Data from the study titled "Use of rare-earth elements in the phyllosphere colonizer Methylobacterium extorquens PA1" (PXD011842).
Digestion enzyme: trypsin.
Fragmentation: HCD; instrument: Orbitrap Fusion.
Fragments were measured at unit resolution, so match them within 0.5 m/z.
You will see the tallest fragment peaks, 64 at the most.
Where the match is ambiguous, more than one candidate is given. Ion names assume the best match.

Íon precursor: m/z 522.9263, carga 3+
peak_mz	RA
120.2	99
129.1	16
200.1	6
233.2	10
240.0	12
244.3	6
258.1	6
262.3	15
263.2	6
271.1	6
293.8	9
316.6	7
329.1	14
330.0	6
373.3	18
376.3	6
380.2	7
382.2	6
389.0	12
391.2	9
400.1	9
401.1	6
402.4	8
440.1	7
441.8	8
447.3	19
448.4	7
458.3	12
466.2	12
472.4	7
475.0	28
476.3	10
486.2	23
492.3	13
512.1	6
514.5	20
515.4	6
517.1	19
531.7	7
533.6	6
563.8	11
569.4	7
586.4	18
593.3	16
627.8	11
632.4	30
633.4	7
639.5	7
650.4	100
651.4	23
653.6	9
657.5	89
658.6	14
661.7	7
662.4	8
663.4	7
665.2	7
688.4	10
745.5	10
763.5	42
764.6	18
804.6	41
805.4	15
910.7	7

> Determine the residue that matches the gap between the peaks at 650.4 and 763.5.
Delta = 113.1; match: leucine or isoleucine (L/I) (residue mass 113.1).

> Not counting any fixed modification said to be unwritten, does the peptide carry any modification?
Modifications to report: none.

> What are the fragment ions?
m/z 120.2: imm F
m/z 244.3: y2-H2O+
m/z 262.3: y2+
m/z 293.8: b5++
m/z 373.3: y3-H2O+ or y7-H2O++
m/z 382.2: y7++
m/z 391.2: y3+
m/z 458.3: b4+
m/z 492.3: y4+
m/z 517.1: prec-H2O+++
m/z 569.4: b5-NH3+
m/z 586.4: b5+
m/z 593.3: y5+
m/z 632.4: y6-H2O+
m/z 650.4: y6+
m/z 651.4: y6+ isotope
m/z 653.6: b12++
m/z 657.5: b6+
m/z 658.6: b6+ isotope
m/z 745.5: y7-H2O+
m/z 763.5: y7+
m/z 764.6: y7+ isotope
m/z 804.6: b7+
m/z 805.4: b7+ isotope

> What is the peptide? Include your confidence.
KEEAQAFLGTTEDK [confident]